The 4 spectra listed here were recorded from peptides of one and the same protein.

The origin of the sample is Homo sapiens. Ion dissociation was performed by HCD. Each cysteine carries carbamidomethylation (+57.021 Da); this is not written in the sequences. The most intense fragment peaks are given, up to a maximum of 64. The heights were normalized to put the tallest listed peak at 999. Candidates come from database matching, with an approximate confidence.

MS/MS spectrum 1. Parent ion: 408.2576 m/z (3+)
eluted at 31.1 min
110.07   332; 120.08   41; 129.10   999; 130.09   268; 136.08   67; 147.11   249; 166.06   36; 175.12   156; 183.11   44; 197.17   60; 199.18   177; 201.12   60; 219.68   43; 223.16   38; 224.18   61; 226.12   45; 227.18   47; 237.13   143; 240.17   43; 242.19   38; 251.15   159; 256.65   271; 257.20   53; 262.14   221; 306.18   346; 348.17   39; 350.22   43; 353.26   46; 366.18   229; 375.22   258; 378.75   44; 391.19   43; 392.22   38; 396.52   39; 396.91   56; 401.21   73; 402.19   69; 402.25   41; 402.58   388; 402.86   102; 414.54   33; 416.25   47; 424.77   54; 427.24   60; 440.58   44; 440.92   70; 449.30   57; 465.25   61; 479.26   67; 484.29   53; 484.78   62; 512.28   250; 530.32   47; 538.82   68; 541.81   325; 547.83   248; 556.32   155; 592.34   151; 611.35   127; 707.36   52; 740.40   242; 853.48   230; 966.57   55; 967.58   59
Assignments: 110.07 (H immonium) | 129.10 (b_2^2+) | 130.09 (y_1-NH3) | 147.11 (y_1) | 199.18 (int IL-CO) | 223.16 (int HI-CO) | 227.18 (int IL) | 237.13 (int VH) | 240.17 (b_2-NH3) | 242.19 (b_4^2+) | 251.15 (int HI) | 256.65 (y_4^2+) | 257.20 (b_2) | 262.14 (y_2) | 306.18 (y_5^2+) | 348.17 (int EVH-H2O) | 350.22 (int VHI) | 353.26 (b_3-NH3) | 366.18 (int EVH) | 375.22 (y_3) | 402.25 (prec-H2O^3+) | 402.58 (prec-NH3^3+) | 416.25 (b_7-NH3^2+) | 424.77 (b_7^2+) | 427.24 (y_7^2+) | 465.25 (int VHID) | 479.26 (int LEVH) | 512.28 (y_4) | 530.32 (b_9-NH3^2+) | 538.82 (b_9^2+) | 547.83 (y_9^2+) | 611.35 (y_5) | 740.40 (y_6) | 853.48 (y_7) | 966.57 (y_8) | 967.58 (y_8 isotope)
Peptide candidates:
1. KKILEVHIDK: 99%

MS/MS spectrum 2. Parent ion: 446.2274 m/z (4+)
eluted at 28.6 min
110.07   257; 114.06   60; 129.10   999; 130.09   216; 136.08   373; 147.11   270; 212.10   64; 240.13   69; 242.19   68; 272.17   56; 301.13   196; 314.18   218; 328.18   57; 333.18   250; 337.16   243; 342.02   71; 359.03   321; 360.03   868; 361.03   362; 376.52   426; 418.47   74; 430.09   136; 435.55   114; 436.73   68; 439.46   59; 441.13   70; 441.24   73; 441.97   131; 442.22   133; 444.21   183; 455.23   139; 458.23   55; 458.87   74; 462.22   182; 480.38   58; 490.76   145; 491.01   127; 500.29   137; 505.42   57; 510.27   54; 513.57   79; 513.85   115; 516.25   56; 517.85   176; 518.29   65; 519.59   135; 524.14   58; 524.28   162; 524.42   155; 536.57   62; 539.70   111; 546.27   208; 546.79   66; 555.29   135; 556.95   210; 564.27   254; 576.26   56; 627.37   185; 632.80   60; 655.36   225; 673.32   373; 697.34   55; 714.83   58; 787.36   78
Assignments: 110.07 (H immonium) | 114.06 (b_1) | 129.10 (y_1-H2O) | 130.09 (y_1-NH3) | 136.08 (Y immonium) | 147.11 (y_1) | 212.10 (int NP) | 242.19 (int LK) | 301.13 (int YH) | 328.18 (b_5^2+) | 333.18 (y_3) | 337.16 (y_6^2+) | 376.52 (y_10^3+) | 441.97 (prec-NH3^4+) | 442.22 (prec-NH3^4+ isotope) | 444.21 (y_4-H2O) | 455.23 (int PDKN) | 458.23 (y_8^2+) | 462.22 (y_4) | 500.29 (b_4-H2O) | 518.29 (b_4) | 546.79 (b_9-NH3^2+) | 555.29 (b_9^2+) | 556.95 (y_14^3+) | 564.27 (y_10^2+) | 576.26 (y_5) | 627.37 (a_5) | 632.80 (y_11^2+) | 655.36 (b_5) | 673.32 (y_6) | 787.36 (y_7)
Peptide candidates:
1. (+42.01)-ALKYHPDKNPNEGEK: 99%

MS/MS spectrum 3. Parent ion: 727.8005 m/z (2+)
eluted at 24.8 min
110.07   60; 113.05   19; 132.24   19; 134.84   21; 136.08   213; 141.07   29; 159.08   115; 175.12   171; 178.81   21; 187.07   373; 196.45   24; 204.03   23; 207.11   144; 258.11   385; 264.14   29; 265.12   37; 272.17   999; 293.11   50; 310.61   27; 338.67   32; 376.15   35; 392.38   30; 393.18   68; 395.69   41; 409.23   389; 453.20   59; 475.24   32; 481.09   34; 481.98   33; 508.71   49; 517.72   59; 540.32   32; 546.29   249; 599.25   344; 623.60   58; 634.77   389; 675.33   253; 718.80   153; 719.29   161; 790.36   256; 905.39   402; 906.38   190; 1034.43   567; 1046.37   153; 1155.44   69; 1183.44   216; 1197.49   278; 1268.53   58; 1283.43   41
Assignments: 110.07 (H immonium) | 136.08 (Y immonium) | 159.08 (a_2) | 175.12 (y_1) | 187.07 (b_2) | 258.11 (b_3) | 265.12 (int YE-CO) | 272.17 (y_2) | 293.11 (int YE) | 395.69 (y_6^2+) | 409.23 (y_3) | 453.20 (y_7^2+) | 508.71 (y_8-H2O^2+) | 517.72 (y_8^2+) | 546.29 (y_4) | 599.25 (y_9^2+) | 634.77 (y_10^2+) | 675.33 (y_5) | 718.80 (prec-H2O^2+) | 719.29 (prec-NH3^2+) | 790.36 (y_6) | 905.39 (y_7) | 1034.43 (y_8) | 1046.37 (b_9) | 1155.44 (a_10) | 1183.44 (b_10) | 1197.49 (y_9) | 1268.53 (y_10)
Peptide candidates:
1. GEAYEDDEHHPR: 99%

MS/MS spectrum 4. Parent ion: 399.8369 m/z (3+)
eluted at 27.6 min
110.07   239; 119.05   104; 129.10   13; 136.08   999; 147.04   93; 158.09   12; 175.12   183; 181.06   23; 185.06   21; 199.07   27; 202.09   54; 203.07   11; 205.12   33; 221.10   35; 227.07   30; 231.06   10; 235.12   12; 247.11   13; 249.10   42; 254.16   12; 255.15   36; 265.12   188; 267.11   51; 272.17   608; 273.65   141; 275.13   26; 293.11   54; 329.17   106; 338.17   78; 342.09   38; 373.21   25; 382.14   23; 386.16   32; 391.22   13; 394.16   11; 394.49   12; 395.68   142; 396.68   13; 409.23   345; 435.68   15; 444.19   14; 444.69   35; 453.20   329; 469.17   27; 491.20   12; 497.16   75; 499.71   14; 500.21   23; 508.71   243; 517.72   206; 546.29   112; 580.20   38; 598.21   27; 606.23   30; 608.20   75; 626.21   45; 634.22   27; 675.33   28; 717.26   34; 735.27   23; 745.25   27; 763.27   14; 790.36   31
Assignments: 110.07 (H immonium) | 136.08 (Y immonium) | 158.09 (y_1-NH3) | 175.12 (y_1) | 203.07 (int DD-CO) | 205.12 (y_3^2+) | 231.06 (int DD) | 235.12 (int HP) | 249.10 (int EH-H2O) | 254.16 (y_2-H2O) | 255.15 (y_2-NH3) | 265.12 (a_2) | 267.11 (int EH) | 272.17 (y_2) | 273.65 (y_4^2+) | 275.13 (int HH) | 293.11 (b_2) | 329.17 (y_5-H2O^2+) | 338.17 (y_5^2+) | 382.14 (int DEH) | 391.22 (y_3-H2O) | 394.16 (prec-NH3^3+) | 394.49 (prec-NH3^3+ isotope) | 395.68 (y_6^2+) | 409.23 (y_3) | 444.19 (y_7-H2O^2+) | 444.69 (y_7-NH3^2+) | 453.20 (y_7^2+) | 497.16 (int DDEH) | 508.71 (y_8-H2O^2+) | 517.72 (y_8^2+) | 546.29 (y_4) | 675.33 (y_5) | 790.36 (y_6)
Peptide candidates:
1. YEDDEHHPR: 99%

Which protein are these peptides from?
DnaJ homolog subfamily A member 1 (DNAJA1, P31689).

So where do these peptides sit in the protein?
ALKYHPDKNPNEGEK (30-44), KKILEVHIDK (205-214), GEAYEDDEHHPR (378-389), YEDDEHHPR (381-389).

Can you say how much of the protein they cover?
That is 37 of 397 residues, so 9%.